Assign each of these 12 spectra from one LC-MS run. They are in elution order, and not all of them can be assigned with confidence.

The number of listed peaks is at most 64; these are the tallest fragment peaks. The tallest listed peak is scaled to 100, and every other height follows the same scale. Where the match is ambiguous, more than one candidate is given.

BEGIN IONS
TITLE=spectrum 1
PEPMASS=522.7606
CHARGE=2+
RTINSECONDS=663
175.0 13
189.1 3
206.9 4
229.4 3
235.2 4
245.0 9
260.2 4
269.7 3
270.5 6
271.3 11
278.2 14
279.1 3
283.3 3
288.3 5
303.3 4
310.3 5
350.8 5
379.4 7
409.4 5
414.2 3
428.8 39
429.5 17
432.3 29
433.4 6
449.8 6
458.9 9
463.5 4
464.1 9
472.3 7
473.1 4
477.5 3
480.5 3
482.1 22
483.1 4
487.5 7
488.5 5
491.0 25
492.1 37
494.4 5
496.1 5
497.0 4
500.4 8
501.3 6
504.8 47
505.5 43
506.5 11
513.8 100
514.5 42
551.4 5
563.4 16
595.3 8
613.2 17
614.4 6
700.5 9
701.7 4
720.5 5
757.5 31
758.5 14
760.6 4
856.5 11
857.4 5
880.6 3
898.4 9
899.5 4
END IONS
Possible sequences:
* TSVGHMPSTK (high)
Peak labels: 189.1 b2, 260.2 a3, 288.3 b3, 414.2 y4-H2O, 428.8 y8++, 432.3 y4, 433.4 y4 13C, 464.1 b5-H2O, 482.1 b5, 483.1 b5 13C, 513.8 p-H2O++, 563.4 y5, 595.3 b6-H2O, 613.2 b6, 614.4 b6 13C, 700.5 y6, 701.7 y6 13C, 757.5 y7, 758.5 y7 13C, 856.5 y8, 857.4 y8 13C, 880.6 b9-H2O, 898.4 b9, 899.5 b9 13C

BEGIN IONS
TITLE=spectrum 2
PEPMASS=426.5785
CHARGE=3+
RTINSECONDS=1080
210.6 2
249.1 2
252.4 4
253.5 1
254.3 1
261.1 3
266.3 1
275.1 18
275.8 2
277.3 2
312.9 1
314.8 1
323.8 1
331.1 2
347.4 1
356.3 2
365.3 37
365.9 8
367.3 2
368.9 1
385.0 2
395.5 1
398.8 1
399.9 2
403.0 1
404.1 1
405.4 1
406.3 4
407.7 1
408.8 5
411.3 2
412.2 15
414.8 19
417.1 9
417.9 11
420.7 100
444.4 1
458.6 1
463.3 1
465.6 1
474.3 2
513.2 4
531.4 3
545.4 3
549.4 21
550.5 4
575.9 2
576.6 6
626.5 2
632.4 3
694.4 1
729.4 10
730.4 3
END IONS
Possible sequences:
* PRPPTPSTLPSK (high)
Peak labels: 275.1 b5++, 331.1 y3, 365.3 y7++, 367.3 b7++, 408.8 b8-H2O++, 417.9 b8++, 420.7 p-H2O+++, 474.3 b9++, 531.4 b5-H2O, 545.4 y5, 549.4 b5, 550.5 b5 13C, 632.4 y6, 729.4 y7, 730.4 y7 13C

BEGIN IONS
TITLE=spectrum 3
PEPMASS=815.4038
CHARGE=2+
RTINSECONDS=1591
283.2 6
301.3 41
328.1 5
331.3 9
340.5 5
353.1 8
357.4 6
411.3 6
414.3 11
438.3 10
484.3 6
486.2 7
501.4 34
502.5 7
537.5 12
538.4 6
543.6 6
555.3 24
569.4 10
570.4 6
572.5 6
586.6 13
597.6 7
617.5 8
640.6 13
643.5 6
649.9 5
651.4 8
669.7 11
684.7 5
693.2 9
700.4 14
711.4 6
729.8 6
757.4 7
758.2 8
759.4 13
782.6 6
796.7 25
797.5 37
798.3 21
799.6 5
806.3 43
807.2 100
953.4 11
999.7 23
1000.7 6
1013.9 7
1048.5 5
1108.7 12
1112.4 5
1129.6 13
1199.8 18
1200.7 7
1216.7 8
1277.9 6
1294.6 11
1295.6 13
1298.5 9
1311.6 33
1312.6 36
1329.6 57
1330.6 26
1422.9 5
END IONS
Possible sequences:
* NMGQSLNAGNAASLPGK (high)
Peak labels: 283.2 y3-H2O, 301.3 y3, 414.3 y4, 484.3 y5-NH3, 501.4 y5, 502.5 y5 13C, 572.5 y6, 643.5 y7, 693.2 y15++, 757.4 y8, 797.5 y9-NH3, 799.6 b8-NH3, 806.3 p-H2O++, 999.7 y11, 1000.7 y11 13C, 1129.6 b12, 1199.8 y13, 1200.7 y13 13C, 1216.7 b13, 1311.6 b14-H2O, 1312.6 b14-NH3, 1329.6 b14, 1330.6 b14 13C

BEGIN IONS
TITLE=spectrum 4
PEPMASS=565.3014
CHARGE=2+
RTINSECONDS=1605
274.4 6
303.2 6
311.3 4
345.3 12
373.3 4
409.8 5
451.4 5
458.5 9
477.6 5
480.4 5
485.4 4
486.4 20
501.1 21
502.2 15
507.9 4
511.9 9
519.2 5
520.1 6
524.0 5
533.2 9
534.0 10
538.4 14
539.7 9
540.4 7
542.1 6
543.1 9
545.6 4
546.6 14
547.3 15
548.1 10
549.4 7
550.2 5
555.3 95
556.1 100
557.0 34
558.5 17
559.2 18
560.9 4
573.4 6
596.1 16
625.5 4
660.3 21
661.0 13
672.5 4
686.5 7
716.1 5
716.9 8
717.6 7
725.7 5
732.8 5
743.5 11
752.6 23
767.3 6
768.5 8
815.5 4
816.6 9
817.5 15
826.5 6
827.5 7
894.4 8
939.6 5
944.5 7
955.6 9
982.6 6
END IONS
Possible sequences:
* SANNGLDIAVR (high)
Peak labels: 274.4 y2, 345.3 y3, 458.5 y4, 486.4 y9++, 540.4 b6-NH3, 556.1 p-H2O++, 573.4 y5, 672.5 b7, 686.5 y6, 743.5 y7, 768.5 b8-NH3, 955.6 b10

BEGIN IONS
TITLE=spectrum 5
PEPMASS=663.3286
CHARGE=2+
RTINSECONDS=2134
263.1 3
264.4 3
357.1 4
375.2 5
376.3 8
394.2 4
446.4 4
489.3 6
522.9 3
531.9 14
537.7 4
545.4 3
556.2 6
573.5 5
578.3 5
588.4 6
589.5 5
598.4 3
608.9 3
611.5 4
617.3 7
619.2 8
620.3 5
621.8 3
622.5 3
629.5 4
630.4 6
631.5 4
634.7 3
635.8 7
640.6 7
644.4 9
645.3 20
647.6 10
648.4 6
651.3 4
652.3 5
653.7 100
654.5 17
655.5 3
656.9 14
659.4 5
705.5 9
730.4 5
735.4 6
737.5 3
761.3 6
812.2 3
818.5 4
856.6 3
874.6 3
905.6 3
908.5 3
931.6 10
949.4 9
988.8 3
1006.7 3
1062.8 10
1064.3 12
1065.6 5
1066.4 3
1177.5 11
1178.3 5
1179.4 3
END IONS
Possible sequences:
* FDMGGSAAVLGTAK selected as M+1 (fairly high)
Peak labels: 263.1 b2, 394.2 b3, 489.3 y5, 531.9 y12++, 588.4 y6, 653.7 p-H2O++, 659.4 y7, 730.4 y8, 856.6 y10-H2O, 874.6 y10, 931.6 y11, 949.4 b10, 1062.8 y12, 1177.5 y13, 1178.3 y13 13C

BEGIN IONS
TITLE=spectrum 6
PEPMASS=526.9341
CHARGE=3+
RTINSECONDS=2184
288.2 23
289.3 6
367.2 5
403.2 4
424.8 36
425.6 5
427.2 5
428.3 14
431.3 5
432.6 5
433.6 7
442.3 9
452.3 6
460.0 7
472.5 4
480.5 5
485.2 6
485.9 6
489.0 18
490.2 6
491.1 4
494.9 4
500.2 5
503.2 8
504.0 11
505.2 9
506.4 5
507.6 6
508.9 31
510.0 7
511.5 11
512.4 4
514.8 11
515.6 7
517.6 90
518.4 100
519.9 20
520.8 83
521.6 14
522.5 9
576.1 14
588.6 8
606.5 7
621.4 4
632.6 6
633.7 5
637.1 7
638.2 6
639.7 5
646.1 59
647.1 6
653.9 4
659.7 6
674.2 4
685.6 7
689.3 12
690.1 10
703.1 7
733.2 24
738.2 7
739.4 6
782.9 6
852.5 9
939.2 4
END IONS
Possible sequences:
* LSNLHFYYHDIR selected as M+1 (high)
Peak labels: 288.2 y2, 403.2 y3, 428.3 b4, 489.0 y11+++, 519.9 b8++, 520.8 p-H2O+++, 576.1 y8++, 646.1 b10++, 689.3 y10++, 733.2 y11++

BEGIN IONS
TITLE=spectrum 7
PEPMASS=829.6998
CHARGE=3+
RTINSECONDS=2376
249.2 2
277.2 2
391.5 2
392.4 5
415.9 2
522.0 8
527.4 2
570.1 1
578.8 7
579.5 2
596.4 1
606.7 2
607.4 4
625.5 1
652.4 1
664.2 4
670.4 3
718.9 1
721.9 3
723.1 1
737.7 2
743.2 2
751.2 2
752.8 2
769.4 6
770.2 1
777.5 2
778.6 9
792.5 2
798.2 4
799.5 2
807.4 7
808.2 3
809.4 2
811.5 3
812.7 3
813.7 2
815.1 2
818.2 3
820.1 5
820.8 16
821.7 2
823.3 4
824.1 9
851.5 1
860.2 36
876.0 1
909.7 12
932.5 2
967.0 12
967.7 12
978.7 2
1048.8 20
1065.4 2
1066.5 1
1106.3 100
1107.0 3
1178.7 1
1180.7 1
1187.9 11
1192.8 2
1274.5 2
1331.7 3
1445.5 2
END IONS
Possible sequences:
* IYDYDVYNDLGNPDHGENFAR (high)
Peak labels: 392.4 b3, 522.0 y9++, 578.8 y10++, 607.4 y11++, 664.2 y12++, 670.4 b5, 769.4 b6, 770.2 b6 13C, 778.6 y14++, 820.8 b14-H2O++, 824.1 p-H2O+++, 860.2 y15++, 909.7 y16++, 932.5 b7, 967.0 y17++, 1048.8 y18++, 1106.3 y19++, 1187.9 y20++, 1331.7 b11, 1445.5 b12

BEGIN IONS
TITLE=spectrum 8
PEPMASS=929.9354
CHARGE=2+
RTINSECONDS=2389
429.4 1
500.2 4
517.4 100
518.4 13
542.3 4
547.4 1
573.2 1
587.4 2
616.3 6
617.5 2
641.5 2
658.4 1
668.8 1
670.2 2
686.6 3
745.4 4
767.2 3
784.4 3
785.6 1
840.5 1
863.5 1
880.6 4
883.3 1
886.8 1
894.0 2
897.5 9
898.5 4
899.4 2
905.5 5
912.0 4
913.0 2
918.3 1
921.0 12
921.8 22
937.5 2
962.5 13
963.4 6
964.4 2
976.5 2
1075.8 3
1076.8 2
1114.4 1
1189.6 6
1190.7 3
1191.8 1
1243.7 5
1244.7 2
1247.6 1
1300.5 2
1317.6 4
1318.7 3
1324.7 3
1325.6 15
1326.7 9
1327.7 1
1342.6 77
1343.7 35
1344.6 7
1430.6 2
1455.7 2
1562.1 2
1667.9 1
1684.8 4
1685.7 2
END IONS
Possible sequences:
* PAEMIQNLGC[+57.0215]EVPMNR (high)
Peak labels: 500.2 y4-NH3, 517.4 y4, 518.4 y4 13C, 542.3 b5, 616.3 y5, 617.5 y5 13C, 745.4 y6, 784.4 b7, 785.6 b7 13C, 880.6 b8-NH3, 897.5 b8, 898.5 b8 13C, 905.5 y7, 921.0 p-H2O++, 921.8 p-NH3++, 937.5 b9-NH3, 962.5 y8, 963.4 y8 13C, 1189.6 y10, 1190.7 y10 13C, 1243.7 b11, 1244.7 b11 13C, 1317.6 y11, 1318.7 y11 13C, 1324.7 b12-H2O, 1325.6 b12-NH3, 1326.7 b12-NH3 13C, 1342.6 b12, 1343.7 b12 13C, 1684.8 b15, 1685.7 b15 13C

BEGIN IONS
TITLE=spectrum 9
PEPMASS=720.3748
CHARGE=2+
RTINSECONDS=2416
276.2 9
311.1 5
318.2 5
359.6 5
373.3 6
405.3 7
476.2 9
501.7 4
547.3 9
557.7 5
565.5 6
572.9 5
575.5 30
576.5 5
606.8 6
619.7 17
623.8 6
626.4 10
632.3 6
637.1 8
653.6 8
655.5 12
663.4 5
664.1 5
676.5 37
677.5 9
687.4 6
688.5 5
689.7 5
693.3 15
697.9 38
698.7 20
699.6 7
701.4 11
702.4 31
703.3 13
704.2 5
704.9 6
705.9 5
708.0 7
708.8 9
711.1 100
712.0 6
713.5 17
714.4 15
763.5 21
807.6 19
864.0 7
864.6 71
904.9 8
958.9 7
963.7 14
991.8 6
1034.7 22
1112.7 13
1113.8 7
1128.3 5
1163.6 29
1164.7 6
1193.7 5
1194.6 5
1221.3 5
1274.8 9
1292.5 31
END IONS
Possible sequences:
* FQEAVGMGPYLVK selected as M+1 (high)
Peak labels: 276.2 b2, 405.3 b3, 476.2 b4, 547.3 a5, 575.5 b5, 576.5 b5 13C, 619.7 y5, 632.3 b6, 676.5 y6, 677.5 y6 13C, 711.1 p-H2O++, 763.5 b7, 807.6 y7, 864.6 y8, 963.7 y9, 1034.7 y10, 1193.7 b11, 1274.8 b12-H2O or y12-NH3

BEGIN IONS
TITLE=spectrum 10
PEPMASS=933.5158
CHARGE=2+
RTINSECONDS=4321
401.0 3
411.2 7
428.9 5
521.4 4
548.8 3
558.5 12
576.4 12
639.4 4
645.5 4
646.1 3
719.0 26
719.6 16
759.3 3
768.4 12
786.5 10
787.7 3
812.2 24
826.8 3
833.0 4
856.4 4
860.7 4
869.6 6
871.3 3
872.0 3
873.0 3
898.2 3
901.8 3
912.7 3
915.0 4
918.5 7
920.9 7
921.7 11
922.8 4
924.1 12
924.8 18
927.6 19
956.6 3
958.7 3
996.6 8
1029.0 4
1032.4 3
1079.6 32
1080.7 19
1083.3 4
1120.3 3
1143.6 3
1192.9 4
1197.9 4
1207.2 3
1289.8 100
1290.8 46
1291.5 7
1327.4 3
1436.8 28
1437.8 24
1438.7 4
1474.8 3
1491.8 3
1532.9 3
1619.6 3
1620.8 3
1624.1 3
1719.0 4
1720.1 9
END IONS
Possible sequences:
* IESVFPLPISNFFQVK selected as M+1 (high)
Peak labels: 411.2 b4-H2O, 521.4 y4, 558.5 b5-H2O, 576.4 b5, 719.0 y12++, 768.4 b7-H2O, 786.5 b7, 787.7 b7 13C, 812.2 y14++, 869.6 y7, 924.1 p-H2O++, 996.6 b9, 1079.6 y9, 1080.7 y9 13C, 1289.8 y11, 1290.8 y11 13C, 1436.8 y12, 1437.8 y12 13C, 1474.8 b13-NH3, 1491.8 b13, 1719.0 b15

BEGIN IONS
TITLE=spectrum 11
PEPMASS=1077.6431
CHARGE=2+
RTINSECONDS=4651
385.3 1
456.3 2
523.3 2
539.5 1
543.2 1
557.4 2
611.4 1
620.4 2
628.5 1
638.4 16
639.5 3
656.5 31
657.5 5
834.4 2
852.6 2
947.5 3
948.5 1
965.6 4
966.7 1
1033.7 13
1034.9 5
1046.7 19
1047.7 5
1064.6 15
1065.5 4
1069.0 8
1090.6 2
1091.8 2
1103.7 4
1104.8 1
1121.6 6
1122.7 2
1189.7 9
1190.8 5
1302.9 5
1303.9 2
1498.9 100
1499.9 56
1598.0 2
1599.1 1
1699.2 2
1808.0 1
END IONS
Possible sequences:
* ALGVDTVPVLVGPVTYLLLSK (fairly high)
Peak labels: 456.3 b5, 557.4 b6, 638.4 b7-H2O, 639.5 b7-H2O 13C, 656.5 b7, 657.5 b7 13C, 852.6 b9, 947.5 b10-H2O, 948.5 b10-H2O 13C, 965.6 b10, 966.7 b10 13C, 1033.7 y9, 1046.7 b11-H2O, 1047.7 b11-H2O 13C, 1064.6 b11, 1065.5 b11 13C, 1090.6 y10, 1103.7 b12-H2O, 1104.8 b12-H2O 13C, 1121.6 b12, 1122.7 b12 13C, 1189.7 y11, 1302.9 y12, 1303.9 y12 13C, 1498.9 y14, 1499.9 y14 13C

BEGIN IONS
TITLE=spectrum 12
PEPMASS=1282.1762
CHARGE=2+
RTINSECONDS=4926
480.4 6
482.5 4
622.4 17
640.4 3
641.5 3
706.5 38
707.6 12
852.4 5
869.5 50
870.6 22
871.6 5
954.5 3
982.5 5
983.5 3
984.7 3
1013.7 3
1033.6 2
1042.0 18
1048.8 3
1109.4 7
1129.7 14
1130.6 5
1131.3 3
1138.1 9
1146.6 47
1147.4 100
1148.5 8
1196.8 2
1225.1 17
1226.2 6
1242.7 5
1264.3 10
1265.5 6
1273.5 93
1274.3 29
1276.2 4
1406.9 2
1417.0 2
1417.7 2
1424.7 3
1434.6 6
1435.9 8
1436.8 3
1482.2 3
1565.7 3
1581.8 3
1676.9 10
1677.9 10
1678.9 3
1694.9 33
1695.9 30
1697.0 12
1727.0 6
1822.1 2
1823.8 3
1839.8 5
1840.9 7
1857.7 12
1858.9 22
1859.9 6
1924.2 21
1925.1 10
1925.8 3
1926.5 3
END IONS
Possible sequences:
* N[+0.9840]GVPIGTPTPLSWLFIYPEGIYK (low)
Peak labels: 480.4 y4, 482.5 b5, 622.4 b7-H2O, 640.4 b7, 706.5 y6, 707.6 y6 13C, 852.4 y7-NH3, 869.5 y7, 870.6 y7 13C, 982.5 y8, 983.5 y8 13C, 1042.0 y18++, 1048.8 b11, 1129.7 y9, 1130.6 y9 13C, 1146.6 y20++, 1225.1 y22++, 1242.7 y10, 1273.5 p-H2O++, 1406.9 a14, 1417.0 b14-H2O, 1417.7 b14-NH3, 1581.8 b15, 1676.9 b16-H2O, 1677.9 b16-H2O 13C, 1694.9 b16, 1695.9 b16 13C, 1840.9 b17-NH3, 1924.2 y16, 1925.1 y16 13C

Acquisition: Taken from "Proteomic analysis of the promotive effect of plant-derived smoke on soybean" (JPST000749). The study uses proteomics to examine how plant-derived smoke promotes the growth of soybean. Digestion enzyme: trypsin. MS instrument: LTQ Orbitrap. Fragment tolerance: 0.5 m/z.